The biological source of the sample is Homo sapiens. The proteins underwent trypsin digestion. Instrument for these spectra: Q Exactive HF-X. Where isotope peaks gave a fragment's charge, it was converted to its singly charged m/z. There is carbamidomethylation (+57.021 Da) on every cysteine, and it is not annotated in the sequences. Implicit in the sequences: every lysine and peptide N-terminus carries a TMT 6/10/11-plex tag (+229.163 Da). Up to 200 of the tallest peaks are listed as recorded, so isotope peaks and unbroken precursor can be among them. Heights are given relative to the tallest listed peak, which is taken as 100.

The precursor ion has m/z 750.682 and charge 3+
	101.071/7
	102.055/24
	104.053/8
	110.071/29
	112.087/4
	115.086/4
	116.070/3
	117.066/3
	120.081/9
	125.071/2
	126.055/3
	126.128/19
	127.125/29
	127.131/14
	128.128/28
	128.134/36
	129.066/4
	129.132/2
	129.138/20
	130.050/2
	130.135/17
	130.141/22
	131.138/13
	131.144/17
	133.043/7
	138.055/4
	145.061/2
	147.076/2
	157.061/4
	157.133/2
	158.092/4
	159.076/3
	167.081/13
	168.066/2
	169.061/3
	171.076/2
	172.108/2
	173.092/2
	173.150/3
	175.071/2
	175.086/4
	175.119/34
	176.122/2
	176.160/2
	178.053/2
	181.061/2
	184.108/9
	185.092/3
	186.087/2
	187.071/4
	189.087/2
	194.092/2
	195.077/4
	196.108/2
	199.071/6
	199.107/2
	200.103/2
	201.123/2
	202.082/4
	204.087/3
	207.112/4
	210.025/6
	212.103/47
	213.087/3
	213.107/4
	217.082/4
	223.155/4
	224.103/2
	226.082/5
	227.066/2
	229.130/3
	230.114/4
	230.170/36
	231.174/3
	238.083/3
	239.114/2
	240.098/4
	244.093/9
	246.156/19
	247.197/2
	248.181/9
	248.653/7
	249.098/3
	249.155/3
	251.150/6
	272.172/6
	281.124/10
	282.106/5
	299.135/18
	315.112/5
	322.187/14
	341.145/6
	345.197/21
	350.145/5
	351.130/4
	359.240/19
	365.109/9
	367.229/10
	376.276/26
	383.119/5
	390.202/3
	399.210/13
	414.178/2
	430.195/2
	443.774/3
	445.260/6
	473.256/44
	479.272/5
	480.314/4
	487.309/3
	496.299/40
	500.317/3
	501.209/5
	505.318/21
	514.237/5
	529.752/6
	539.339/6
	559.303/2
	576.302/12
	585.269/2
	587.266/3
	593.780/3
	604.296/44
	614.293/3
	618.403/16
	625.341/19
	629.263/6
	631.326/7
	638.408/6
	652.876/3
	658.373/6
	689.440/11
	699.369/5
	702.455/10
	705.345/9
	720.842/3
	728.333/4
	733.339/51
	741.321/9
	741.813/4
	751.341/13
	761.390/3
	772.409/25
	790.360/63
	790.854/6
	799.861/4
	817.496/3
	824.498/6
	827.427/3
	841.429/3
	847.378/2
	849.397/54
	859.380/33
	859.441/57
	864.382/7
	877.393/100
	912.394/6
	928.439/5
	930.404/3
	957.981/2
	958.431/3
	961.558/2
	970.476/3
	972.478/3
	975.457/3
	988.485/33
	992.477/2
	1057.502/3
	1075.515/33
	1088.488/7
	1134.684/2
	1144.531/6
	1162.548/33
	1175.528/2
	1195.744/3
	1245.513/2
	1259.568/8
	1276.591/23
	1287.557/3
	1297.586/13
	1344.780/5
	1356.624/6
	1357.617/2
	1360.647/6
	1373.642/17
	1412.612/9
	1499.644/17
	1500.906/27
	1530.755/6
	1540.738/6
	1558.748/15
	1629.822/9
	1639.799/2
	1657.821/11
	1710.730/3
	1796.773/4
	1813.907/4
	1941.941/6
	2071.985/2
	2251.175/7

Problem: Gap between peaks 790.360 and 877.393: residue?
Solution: The interval measures 87.033 and matches serine (S), residue mass 87.032.

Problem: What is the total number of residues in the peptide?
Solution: It has 18 residues.

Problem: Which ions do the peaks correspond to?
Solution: 877.393 [b6] | 790.360 [b5] | 859.441 [y7] | 849.397 [a6] | 733.339 [b4] | 212.103 [PN internal] | 604.296 [b3] | 473.256 [b2] | 496.299 [y4] | 128.134 [reporter ion] | 230.170 [cleaved tag] | 175.119 [y1] | 1162.548 [y10] | 1075.515 [y9] | 988.485 [y8] | 859.380 [b6-H2O] | 110.071 [imm. H] | 127.125 [reporter ion] | 128.128 [reporter ion] | 772.409 [y6] | 102.055 [imm. E] | 1276.591 [y11] | 130.141 [reporter ion] | 345.197 [b1] | 129.138 [reporter ion] | 625.341 [y5] | 246.156 [y2] | 126.128 [reporter ion] | 359.240 [y3] | 299.135 [SPN internal] | 131.144 [reporter ion] | 1373.642 [y12] | 130.135 [reporter ion] | 127.131 [reporter ion] | 322.187 [HIA internal] | 131.138 [reporter ion] | 167.081 [SP-H2O internal] | 576.302 [a3] | 281.124 [SPN-H2O internal] | 184.108 [PN-CO internal] | 705.345 [a4] | 120.081 [imm. F] | 104.053 [imm. M] | 1259.568 [y11-NH3] | 101.071 [imm. Q] | 1088.488 [b8] | 248.653 [y4²⁺] | 1356.624 [y12-NH3] | 1144.531 [y10-H2O] | 199.071 [SE-H2O internal] | 251.150 [HI internal] | 529.752 [y9-NH3²⁺] | 445.260 [a2] | 501.209 [SFEH internal] | 479.272 [y4-NH3] | 158.092 [y1-NH3] | 213.107 [PN internal iso1] | 223.155 [HI-CO internal] | 157.061 [SS-H2O internal] | 187.071 [EG internal] | 217.082 [SE internal] | 112.087 [imm. R-NH3] | 202.082 [NS internal] | 587.266 [b3-NH3] | 231.174 [cleaved tag iso1] | 117.066 [GS-CO internal] | 1057.502 [y9-H2O] | 185.092 [SP internal] | 169.061 [EG-H2O internal] | 249.155 [y4²⁺ iso1] | 841.429 [y7-H2O] | 159.076 [EG-CO internal] | 970.476 [y8-H2O] | 229.130 [y2-NH3] | 147.076 [SS-CO internal] | 189.087 [SE-CO internal] | 1175.528 [b9] | 414.178 [FEH internal] | 145.061 [GS internal] | 129.132 [reporter ion] | 175.071 [SS internal] | 1357.617 [y12-NH3 iso1] | 176.122 [y1 iso1]

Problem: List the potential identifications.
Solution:
- DQMEGSPNSSESFEHIAR (confidence 99%)

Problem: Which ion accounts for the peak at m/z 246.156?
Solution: Assignment for m/z 246.156: y2, i.e. the last 2 residues (AR), charge 1+.